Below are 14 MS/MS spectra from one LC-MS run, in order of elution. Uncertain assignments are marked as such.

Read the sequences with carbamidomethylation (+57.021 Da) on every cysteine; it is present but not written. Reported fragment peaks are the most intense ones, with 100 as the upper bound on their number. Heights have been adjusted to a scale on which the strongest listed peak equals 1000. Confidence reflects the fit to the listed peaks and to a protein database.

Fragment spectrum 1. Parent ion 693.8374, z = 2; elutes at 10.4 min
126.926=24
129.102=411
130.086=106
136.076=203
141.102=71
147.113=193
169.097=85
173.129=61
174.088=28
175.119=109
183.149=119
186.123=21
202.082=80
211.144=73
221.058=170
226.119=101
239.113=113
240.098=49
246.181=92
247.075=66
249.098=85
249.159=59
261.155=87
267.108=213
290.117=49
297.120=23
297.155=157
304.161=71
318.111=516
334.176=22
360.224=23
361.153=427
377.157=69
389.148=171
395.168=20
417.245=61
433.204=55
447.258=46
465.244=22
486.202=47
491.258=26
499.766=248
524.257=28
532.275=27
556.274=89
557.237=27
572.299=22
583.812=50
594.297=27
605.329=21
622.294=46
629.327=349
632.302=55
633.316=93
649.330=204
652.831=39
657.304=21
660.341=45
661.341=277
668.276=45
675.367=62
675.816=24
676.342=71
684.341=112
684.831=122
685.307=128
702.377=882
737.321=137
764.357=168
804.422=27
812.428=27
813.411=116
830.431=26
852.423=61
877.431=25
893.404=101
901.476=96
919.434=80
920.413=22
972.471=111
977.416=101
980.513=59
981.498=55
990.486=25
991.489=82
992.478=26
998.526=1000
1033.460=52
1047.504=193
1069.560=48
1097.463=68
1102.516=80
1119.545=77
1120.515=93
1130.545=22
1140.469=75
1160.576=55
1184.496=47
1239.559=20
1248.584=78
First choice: M[Dioxidation]GPAPAQPGTSNVK
Probability: 0.85
Could also be: none
Monoisotopic mass: 1385.6609 Da
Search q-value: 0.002
Species: Stylophora pistillata
Measured neutral mass: 1385.660 Da
Annotated peaks: 129.102 = y1-H2O, 130.086 = y1-NH3, 141.102 = internal PA-CO, 147.113 = y1, 169.097 = internal PA, 174.088 = internal SN-CO, 202.082 = internal SN, 221.058 = b2, 226.119 = internal QP, 246.181 = y2, 290.117 = a3, 297.155 = internal PAQ, 318.111 = b3, 360.224 = y3, 361.153 = a4, 389.148 = b4, 447.258 = y4, 465.244 = internal PAPAQ, 486.202 = b5, 491.258 = y10-NH3++, 499.766 = y10++, 556.274 = internal PGTSNV, 557.237 = b6, 583.812 = y12++, 605.329 = y6, 668.276 = b7-NH3, 684.831 = precursor-H2O++, 702.377 = y7, 812.428 = y8-H2O, 813.411 = y8-NH3, 830.431 = y8, 901.476 = y9, 980.513 = y10-H2O, 981.498 = y10-NH3, 998.526 = y10, 1069.560 = y11

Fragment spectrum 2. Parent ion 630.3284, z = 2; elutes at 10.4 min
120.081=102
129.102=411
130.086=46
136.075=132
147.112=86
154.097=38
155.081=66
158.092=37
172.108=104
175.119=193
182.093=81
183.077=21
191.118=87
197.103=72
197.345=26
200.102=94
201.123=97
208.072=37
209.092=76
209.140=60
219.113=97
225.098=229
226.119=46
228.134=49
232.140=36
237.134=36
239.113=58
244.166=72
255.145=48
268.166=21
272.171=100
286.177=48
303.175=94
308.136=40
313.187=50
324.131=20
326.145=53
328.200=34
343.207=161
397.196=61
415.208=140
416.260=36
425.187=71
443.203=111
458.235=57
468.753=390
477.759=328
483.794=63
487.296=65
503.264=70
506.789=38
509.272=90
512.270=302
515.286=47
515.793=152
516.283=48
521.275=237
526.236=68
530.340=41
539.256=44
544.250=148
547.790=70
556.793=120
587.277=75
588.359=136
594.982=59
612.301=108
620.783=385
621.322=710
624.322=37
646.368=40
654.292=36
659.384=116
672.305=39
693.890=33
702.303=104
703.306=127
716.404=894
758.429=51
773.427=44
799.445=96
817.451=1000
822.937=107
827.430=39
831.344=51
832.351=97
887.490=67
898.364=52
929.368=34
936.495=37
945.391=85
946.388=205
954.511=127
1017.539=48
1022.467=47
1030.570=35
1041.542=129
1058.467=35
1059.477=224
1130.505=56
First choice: no peptide assigned
Measured neutral mass: 1258.642 Da

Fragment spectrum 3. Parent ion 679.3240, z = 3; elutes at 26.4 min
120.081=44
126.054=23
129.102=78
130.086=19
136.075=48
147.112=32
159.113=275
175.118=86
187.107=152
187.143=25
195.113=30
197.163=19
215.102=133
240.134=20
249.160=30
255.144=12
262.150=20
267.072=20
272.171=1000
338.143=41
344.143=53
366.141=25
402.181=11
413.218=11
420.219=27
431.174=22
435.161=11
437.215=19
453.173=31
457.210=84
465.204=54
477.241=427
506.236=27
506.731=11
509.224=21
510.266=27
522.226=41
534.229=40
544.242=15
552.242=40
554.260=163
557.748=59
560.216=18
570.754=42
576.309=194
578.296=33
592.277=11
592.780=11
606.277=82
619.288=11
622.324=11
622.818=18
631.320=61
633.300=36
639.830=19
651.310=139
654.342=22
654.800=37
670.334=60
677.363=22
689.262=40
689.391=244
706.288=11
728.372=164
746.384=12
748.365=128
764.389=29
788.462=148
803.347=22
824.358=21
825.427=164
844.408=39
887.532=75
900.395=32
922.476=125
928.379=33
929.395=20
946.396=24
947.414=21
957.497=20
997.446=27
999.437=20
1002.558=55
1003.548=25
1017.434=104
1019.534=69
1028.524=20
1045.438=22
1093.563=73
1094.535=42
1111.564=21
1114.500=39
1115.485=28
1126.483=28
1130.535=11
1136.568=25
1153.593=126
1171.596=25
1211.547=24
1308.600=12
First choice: AE[Methyl]ESEEKEAPPPPPFDPR
Probability: 0.85
Could also be: none
Monoisotopic mass: 2034.9535 Da
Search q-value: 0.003
Measured neutral mass: 2034.950 Da
Annotated peaks: 120.081 = imm. F, 175.118 = y1, 187.107 = a2, 195.113 = internal PP, 215.102 = b2, 255.144 = y2-NH3, 272.171 = y2, 344.143 = b3, 413.218 = y7++, 431.174 = b4, 457.210 = internal PPFD, 509.224 = b9++, 510.266 = y9++, 554.260 = internal PPPFD, 557.748 = b10++, 560.216 = b5, 606.277 = b11++, 631.320 = y5, 651.310 = internal PPPPFD, 654.800 = b12++, 689.262 = b6, 728.372 = y6, 825.427 = y7, 922.476 = y8, 928.379 = b8-H2O, 946.396 = b8, 999.437 = b9-H2O, 1017.434 = b9, 1019.534 = y9, 1114.500 = b10, 1211.547 = b11, 1308.600 = b12

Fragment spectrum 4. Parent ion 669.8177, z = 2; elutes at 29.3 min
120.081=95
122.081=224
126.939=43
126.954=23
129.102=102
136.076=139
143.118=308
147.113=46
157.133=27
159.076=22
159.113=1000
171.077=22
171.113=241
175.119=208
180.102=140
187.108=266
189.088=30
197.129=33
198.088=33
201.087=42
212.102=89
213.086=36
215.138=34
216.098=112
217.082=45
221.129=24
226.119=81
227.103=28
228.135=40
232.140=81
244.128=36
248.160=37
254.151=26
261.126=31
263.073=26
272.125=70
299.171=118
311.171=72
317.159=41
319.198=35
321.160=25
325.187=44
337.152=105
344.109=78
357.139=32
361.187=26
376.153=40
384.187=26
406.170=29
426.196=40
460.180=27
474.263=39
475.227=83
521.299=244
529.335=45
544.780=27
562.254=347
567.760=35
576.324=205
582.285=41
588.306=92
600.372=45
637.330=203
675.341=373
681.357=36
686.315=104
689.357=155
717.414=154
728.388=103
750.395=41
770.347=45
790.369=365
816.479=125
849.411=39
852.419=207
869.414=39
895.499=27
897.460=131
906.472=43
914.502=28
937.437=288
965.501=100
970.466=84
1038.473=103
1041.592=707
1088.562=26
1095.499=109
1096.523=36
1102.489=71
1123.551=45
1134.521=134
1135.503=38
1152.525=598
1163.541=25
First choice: SVGGTFDISNADR
Probability: 0.99
Could also be: none
Monoisotopic mass: 1337.6212 Da
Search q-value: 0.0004
Species: Stylophora pistillata
Measured neutral mass: 1337.621 Da
Peptide ends: one end was not made by the enzyme
Annotated peaks: 120.081 = imm. F, 159.076 = internal GT, 159.113 = a2, 175.119 = y1, 187.108 = b2, 198.088 = internal GGT-H2O, 216.098 = internal GGT, 226.119 = b3-H2O, 244.128 = b3, 361.187 = y3, 384.187 = b5-H2O, 475.227 = y4, 562.254 = y5, 567.760 = y11-H2O++, 675.341 = y6, 790.369 = y7, 937.437 = y8, 1038.473 = y9, 1095.499 = y10, 1134.521 = y11-H2O, 1135.503 = y11-NH3, 1152.525 = y11

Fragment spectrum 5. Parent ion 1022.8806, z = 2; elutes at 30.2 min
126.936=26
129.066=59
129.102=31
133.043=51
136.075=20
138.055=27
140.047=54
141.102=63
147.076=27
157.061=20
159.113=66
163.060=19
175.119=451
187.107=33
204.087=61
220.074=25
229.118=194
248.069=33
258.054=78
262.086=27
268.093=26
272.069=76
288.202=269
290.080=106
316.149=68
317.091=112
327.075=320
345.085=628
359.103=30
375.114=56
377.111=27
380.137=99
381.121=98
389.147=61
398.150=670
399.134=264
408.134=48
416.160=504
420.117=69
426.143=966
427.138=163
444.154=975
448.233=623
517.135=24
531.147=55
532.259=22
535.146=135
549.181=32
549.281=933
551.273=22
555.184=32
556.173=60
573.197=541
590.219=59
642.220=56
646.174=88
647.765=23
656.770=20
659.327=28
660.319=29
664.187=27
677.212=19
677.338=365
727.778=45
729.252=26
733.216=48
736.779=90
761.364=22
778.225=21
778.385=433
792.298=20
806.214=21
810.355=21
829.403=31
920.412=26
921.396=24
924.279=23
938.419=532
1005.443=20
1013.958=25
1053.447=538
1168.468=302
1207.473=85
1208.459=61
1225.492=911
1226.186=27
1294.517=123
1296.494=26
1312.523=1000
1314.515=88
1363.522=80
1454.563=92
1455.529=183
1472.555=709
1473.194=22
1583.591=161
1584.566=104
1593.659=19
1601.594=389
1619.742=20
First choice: CN[Ammonia-loss]SVECSGDDCTQTCLR
Probability: 0.75
Could also be: none
Measured neutral mass: 2043.747 Da
Annotated peaks: 133.043 = a1, 159.113 = internal SV-CO, 175.119 = y1, 187.107 = internal SV, 220.074 = internal CS-CO, 229.118 = internal VE, 248.069 = internal CS, 258.054 = b2, 262.086 = internal CT, 272.069 = internal EC-H2O, 288.202 = y2, 290.080 = internal EC, 316.149 = internal SVE, 317.091 = a3, 327.075 = b3-H2O, 345.085 = b3, 359.103 = internal ECS-H2O, 375.114 = internal SGDD, 377.111 = internal ECS, 389.147 = internal VEC, 416.160 = a4, 420.117 = internal CSGD, 426.143 = b4-H2O, 444.154 = b4, 448.233 = y3, 532.259 = y4-NH3, 549.281 = y4, 555.184 = b5-H2O, 556.173 = b5-NH3, 573.197 = b5, 647.765 = y11-H2O++, 656.770 = y11++, 659.327 = y5-H2O, 677.338 = y5, 727.778 = y12-H2O++, 736.779 = y12++, 761.364 = y6-NH3, 778.385 = y6, 792.298 = y13-H2O++, 920.412 = y7-H2O, 921.396 = y7-NH3, 938.419 = y7, 1053.447 = y8, 1168.468 = y9, 1207.473 = y10-H2O, 1208.459 = y10-NH3, 1225.492 = y10, 1294.517 = y11-H2O, 1312.523 = y11, 1455.529 = y12-NH3, 1472.555 = y12, 1583.591 = y13-H2O, 1584.566 = y13-NH3, 1601.594 = y13

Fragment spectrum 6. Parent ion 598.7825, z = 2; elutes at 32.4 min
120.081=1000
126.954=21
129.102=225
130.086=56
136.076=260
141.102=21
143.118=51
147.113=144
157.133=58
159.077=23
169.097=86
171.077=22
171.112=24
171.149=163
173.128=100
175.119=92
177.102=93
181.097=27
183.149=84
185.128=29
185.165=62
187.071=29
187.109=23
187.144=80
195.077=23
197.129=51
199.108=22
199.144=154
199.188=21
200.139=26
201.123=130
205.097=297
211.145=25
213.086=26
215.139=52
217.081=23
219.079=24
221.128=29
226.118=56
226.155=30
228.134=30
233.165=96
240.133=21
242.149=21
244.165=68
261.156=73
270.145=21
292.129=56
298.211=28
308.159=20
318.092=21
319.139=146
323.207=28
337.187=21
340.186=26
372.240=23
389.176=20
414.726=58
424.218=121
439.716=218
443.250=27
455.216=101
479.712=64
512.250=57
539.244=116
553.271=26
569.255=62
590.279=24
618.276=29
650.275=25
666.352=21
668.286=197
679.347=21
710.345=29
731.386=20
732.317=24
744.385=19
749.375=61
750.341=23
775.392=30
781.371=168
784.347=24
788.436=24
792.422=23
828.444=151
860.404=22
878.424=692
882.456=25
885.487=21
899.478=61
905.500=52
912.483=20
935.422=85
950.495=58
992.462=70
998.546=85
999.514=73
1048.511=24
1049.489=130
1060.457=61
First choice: not identified
Measured neutral mass: 1195.550 Da

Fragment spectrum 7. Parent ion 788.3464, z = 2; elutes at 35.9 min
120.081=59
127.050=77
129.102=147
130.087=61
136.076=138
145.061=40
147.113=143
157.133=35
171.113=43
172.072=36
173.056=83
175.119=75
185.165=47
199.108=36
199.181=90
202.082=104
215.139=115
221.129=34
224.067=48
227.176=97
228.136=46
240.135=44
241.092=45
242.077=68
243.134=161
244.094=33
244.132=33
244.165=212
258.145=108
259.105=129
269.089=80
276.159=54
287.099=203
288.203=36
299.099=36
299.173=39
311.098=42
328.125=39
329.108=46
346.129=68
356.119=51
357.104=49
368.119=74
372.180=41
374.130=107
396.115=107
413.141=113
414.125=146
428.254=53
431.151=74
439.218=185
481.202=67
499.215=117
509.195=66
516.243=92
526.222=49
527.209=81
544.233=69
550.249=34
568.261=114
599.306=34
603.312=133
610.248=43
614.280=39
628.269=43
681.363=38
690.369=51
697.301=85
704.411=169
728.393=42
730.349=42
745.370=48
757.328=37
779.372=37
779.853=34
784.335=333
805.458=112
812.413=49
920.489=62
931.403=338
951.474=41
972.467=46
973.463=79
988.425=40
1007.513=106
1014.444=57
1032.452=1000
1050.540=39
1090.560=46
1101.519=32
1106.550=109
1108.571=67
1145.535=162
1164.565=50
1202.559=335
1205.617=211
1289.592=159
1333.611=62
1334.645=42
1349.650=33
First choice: N[Deamidated]GNSGITFSEEYEK
Probability: 0.90
Could also be: NGN[Deamidated]SGITFSEEYEK - 0.05
Monoisotopic mass: 1574.6736 Da
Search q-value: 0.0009
Measured neutral mass: 1574.678 Da
Annotated peaks for the leading candidate: 120.081 = imm. F, 129.102 = y1-H2O, 130.087 = y1-NH3, 136.076 = imm. Y, 145.061 = a2, 147.113 = y1, 171.113 = internal GI, 172.072 = internal GN, 173.056 = b2, 202.082 = internal NS, 215.139 = internal IT, 258.145 = y2-H2O, 259.105 = a3, 269.089 = b3-H2O, 276.159 = y2, 287.099 = b3, 356.119 = b4-H2O, 357.104 = b4-NH3, 374.130 = b4, 413.141 = b5-H2O, 414.125 = b5-NH3, 431.151 = b5, 439.218 = y3, 516.243 = a6, 526.222 = b6-H2O, 527.209 = b6-NH3, 544.233 = b6, 550.249 = y4-H2O, 568.261 = y4, 697.301 = y5, 784.335 = y6, 931.403 = y7, 1014.444 = y8-H2O, 1032.452 = y8, 1145.535 = y9, 1202.559 = y10, 1289.592 = y11

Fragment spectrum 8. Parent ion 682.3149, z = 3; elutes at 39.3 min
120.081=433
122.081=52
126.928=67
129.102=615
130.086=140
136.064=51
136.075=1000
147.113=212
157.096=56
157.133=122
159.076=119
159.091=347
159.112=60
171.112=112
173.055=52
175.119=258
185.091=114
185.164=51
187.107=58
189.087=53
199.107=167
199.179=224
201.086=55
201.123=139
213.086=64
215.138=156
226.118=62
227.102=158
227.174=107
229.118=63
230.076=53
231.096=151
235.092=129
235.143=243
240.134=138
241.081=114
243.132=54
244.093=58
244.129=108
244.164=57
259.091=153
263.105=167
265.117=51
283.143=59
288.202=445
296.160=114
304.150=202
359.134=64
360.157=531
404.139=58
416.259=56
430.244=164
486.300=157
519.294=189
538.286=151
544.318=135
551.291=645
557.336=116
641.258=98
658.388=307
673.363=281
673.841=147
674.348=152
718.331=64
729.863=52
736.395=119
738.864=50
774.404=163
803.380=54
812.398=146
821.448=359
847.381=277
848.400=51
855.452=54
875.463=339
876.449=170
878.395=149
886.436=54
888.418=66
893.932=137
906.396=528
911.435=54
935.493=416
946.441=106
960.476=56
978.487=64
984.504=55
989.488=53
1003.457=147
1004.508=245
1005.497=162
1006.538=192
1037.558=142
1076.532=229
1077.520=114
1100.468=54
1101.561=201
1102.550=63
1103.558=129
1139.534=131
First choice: no reliable match
Measured neutral mass: 2043.923 Da

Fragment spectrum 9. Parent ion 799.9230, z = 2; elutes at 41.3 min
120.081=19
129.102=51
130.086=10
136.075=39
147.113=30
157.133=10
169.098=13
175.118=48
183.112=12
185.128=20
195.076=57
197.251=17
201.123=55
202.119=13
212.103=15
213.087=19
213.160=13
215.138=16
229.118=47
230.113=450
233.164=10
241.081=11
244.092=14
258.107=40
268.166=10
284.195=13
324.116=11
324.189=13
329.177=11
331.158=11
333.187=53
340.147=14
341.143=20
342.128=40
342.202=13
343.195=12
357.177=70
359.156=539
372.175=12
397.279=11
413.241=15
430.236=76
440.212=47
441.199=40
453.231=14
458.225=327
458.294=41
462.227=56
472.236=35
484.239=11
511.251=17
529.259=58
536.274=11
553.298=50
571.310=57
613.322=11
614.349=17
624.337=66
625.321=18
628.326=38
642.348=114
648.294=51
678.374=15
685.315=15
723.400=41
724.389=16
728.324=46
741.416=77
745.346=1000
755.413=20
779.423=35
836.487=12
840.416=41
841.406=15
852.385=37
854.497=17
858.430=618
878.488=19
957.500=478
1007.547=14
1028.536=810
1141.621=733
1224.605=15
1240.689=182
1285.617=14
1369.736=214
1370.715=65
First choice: TQEVIAVLPGEQ[Deamidated]GTR
Probability: 0.99
Could also be: none
Monoisotopic mass: 1597.8312 Da
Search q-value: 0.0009
Measured neutral mass: 1597.831 Da
Annotated peaks: 157.133 = internal IA-CO, 175.118 = y1, 185.128 = internal IA, 201.123 = internal EV-CO, 202.119 = a2, 212.103 = b2-H2O, 213.087 = b2-NH3, 213.160 = internal VI, 229.118 = internal EV, 230.113 = b2, 258.107 = internal QE, 268.166 = internal LPG, 284.195 = internal VIA, 324.189 = internal EVI-H2O, 331.158 = a3, 333.187 = y3, 341.143 = b3-H2O, 342.128 = b3-NH3, 342.202 = internal EVI, 357.177 = internal QEV, 359.156 = b3, 397.279 = internal IAVL, 413.241 = internal EVIA, 440.212 = b4-H2O, 441.199 = b4-NH3, 458.225 = b4, 462.227 = y4, 553.298 = b5-H2O, 571.310 = b5, 614.349 = a6, 624.337 = b6-H2O, 625.321 = b6-NH3, 642.348 = b6, 648.294 = y6, 723.400 = b7-H2O, 724.389 = b7-NH3, 728.324 = y7-NH3, 741.416 = b7, 745.346 = y7, 836.487 = b8-H2O, 840.416 = y8-H2O, 841.406 = y8-NH3, 854.497 = b8, 858.430 = y8, 957.500 = y9, 1028.536 = y10, 1141.621 = y11, 1240.689 = y12, 1369.736 = y13

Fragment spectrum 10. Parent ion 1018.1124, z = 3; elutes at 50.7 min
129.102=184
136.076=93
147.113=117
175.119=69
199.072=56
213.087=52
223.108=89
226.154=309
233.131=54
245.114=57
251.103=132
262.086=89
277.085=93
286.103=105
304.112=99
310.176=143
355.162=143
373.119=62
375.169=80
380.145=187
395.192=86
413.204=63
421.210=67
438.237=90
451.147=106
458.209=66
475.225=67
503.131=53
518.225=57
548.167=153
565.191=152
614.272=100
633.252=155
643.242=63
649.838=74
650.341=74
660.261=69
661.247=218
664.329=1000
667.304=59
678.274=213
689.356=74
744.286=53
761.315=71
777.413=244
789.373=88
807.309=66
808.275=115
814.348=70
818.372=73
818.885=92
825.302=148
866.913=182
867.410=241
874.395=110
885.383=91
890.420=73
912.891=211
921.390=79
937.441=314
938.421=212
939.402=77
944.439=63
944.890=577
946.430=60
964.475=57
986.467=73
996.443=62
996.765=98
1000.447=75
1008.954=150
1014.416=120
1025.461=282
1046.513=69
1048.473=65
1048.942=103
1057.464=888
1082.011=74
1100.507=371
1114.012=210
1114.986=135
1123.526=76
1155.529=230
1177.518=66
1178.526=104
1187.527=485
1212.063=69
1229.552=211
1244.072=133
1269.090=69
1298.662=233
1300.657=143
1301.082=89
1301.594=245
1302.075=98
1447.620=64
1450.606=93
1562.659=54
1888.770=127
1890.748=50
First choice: SSEMNIMMPKPGGDDMVEYCLPEQYK with an M+3 precursor
Probability: 0.85
Could also be: none
Monoisotopic mass: 3048.3047 Da
Measured neutral mass: 3051.315 Da (M+3 peak)
Annotated peaks: 129.102 = y1-H2O, 136.076 = imm. Y, 147.113 = y1, 286.103 = b3-H2O, 304.112 = b3, 310.176 = y2, 355.162 = internal PEQ, 421.210 = y3-NH3, 438.237 = y3, 518.225 = internal PEQY, 664.329 = y5, 777.413 = y6, 937.441 = y7, 1100.507 = y8, 1229.552 = y9

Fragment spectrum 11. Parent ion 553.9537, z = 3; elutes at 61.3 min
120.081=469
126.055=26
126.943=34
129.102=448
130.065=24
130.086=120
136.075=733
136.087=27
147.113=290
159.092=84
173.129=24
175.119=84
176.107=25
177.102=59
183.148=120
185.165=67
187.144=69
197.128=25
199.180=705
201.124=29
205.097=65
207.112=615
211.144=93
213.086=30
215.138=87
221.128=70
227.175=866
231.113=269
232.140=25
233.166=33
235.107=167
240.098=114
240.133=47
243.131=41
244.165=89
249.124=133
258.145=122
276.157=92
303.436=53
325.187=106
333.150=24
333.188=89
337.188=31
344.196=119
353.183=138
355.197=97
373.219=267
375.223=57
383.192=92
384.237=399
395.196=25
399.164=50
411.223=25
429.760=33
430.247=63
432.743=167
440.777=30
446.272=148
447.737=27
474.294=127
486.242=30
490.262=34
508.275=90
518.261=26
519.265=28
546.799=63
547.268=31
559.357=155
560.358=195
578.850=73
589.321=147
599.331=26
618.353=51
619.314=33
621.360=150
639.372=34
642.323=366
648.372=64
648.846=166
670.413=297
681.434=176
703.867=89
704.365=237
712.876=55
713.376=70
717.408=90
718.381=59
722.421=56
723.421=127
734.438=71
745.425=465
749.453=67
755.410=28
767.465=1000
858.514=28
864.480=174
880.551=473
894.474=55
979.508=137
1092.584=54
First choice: AYQGFLDFKDVVEK with an M+1 precursor
Probability: 0.99
Could also be: none
Monoisotopic mass: 1657.8352 Da
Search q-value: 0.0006
Measured neutral mass: 1658.839 Da (M+1 peak)
Annotated peaks: 120.081 = imm. F, 129.102 = y1-H2O, 130.086 = y1-NH3, 136.075 = imm. Y, 147.113 = y1, 207.112 = a2, 235.107 = b2, 258.145 = y2-H2O, 276.157 = y2, 375.223 = y3, 432.743 = y7++, 474.294 = y4, 490.262 = y8++, 546.799 = y9++, 589.321 = y5, 648.846 = y11++, 703.867 = y12-H2O++, 704.365 = y12-NH3++, 712.876 = y12++, 713.376 = y12++ 13C, 717.408 = y6, 864.480 = y7, 979.508 = y8, 1092.584 = y9

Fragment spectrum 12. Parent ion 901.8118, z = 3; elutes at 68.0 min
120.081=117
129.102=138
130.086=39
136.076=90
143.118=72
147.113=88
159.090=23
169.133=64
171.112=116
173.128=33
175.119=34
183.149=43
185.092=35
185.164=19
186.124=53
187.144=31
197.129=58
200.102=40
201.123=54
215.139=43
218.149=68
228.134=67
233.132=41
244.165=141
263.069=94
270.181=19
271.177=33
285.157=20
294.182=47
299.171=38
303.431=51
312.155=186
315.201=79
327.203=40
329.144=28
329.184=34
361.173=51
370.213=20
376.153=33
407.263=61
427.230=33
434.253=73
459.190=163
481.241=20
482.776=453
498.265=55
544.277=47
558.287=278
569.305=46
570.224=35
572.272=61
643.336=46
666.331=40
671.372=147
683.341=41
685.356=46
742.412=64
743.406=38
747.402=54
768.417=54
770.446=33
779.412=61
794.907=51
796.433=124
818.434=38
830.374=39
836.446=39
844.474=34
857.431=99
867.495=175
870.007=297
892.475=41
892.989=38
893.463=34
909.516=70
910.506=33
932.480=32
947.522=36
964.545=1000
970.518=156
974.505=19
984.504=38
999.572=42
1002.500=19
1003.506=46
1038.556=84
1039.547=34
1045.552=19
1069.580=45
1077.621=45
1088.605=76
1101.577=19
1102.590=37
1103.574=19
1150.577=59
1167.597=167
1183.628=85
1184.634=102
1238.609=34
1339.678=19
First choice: AVVGSTTLGSEVTTTINVLDVNDVAPK with an M+3 precursor
Probability: 0.65
Could also be: AVVGSTTLGSEVTTTIN[Deamidated]VLDVNDVAPK with an M+2 precursor - 0.25
Measured neutral mass: 2702.414 Da (M+3 peak)
Annotated peaks for the leading candidate: 129.102 = y1-H2O, 130.086 = y1-NH3, 143.118 = a2, 147.113 = y1, 171.112 = b2, 244.165 = y2, 270.181 = b3, 315.201 = y3, 327.203 = b4, 643.336 = y6, 742.412 = y7, 768.417 = b9-H2O, 857.431 = y8, 970.518 = y9, 984.504 = b11-H2O, 1002.500 = b11, 1003.506 = b11 13C, 1069.580 = y10, 1101.577 = b12, 1183.628 = y11, 1184.634 = b13-H2O

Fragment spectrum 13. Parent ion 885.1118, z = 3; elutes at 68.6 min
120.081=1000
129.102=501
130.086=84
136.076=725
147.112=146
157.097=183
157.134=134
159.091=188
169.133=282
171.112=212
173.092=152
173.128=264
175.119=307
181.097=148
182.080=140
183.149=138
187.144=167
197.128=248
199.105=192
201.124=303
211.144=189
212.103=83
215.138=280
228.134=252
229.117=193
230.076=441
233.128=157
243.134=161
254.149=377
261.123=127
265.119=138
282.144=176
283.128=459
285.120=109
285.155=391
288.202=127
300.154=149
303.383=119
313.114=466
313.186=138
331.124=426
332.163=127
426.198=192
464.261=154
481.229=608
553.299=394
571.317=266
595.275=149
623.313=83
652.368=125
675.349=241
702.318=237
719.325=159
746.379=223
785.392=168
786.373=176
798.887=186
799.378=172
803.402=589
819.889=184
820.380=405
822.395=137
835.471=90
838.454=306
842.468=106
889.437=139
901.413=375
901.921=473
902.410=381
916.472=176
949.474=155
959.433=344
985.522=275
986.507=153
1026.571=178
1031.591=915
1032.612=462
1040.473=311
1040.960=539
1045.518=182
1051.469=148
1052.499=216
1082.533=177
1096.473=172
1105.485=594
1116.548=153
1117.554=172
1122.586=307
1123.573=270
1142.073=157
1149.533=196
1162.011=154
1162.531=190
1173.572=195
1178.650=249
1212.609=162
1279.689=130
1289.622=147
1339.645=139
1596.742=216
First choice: ALQVNLDN[Deamidated]TIYGSFAEIGAGQEVSR
Probability: 0.35
Could also be: ALQVNLDNTIYGSFAEIGAGQEVSR with an M+1 precursor - 0.30; ALQVN[Deamidated]LDNTIYGSFAEIGAGQEVSR - 0.25
Measured neutral mass: 2652.314 Da
Annotated peaks for the leading candidate: 120.081 = imm. F, 136.076 = imm. Y, 157.134 = a2, 175.119 = y1, 313.186 = b3, 623.313 = y12-H2O++, 675.349 = y6, 746.379 = y7, 785.392 = y8-H2O, 786.373 = y8-NH3, 803.402 = y8, 916.472 = y9, 1045.518 = y10, 1116.548 = y11, 1117.554 = y11 13C

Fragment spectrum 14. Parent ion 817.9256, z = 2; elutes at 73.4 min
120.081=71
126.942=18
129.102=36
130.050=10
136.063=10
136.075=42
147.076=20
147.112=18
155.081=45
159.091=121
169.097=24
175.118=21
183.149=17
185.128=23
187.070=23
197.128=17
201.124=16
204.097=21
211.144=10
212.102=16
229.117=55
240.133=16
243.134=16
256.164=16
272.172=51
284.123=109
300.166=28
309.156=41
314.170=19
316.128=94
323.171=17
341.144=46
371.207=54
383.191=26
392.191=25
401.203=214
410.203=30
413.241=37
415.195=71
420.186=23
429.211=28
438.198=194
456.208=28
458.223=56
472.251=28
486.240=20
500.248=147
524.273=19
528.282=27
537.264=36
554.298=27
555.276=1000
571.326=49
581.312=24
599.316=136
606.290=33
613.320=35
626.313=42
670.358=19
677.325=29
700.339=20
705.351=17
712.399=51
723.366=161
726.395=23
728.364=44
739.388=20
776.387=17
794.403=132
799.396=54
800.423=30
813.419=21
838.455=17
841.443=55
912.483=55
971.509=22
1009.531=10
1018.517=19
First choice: ALWEVIEAPAPGPGEV
Probability: 0.99
Could also be: none
Monoisotopic mass: 1633.8352 Da
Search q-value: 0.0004
Measured neutral mass: 1633.837 Da
Peptide ends: one end was not made by the enzyme
Annotated peaks: 155.081 = internal PG, 159.091 = imm. W, 169.097 = internal AP, 185.128 = b2, 187.070 = internal GE, 212.102 = internal GPG, 229.117 = y2-H2O, 240.133 = internal APA, 243.134 = internal IE, 284.123 = internal PGE, 309.156 = internal PGPG, 314.170 = internal IEA, 316.128 = internal WE, 323.171 = internal PAPG, 341.144 = internal GPGE, 371.207 = b3, 383.191 = y4-H2O, 401.203 = y4, 413.241 = internal VIEA, 415.195 = internal WEV, 429.211 = internal LWE, 438.198 = internal PGPGE, 458.223 = y5, 472.251 = a4, 500.248 = b4, 528.282 = internal LWEV, 537.264 = y6-H2O, 555.276 = y6, 571.326 = a5, 581.312 = b5-H2O, 599.316 = b5, 626.313 = y7, 705.351 = y8-H2O, 712.399 = b6, 723.366 = y8, 776.387 = y9-H2O, 794.403 = y9, 841.443 = b7, 912.483 = b8, 1009.531 = b9, 1018.517 = y11-H2O

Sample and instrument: Peptides were produced with trypsin as the protease. Acquired with HCD fragmentation.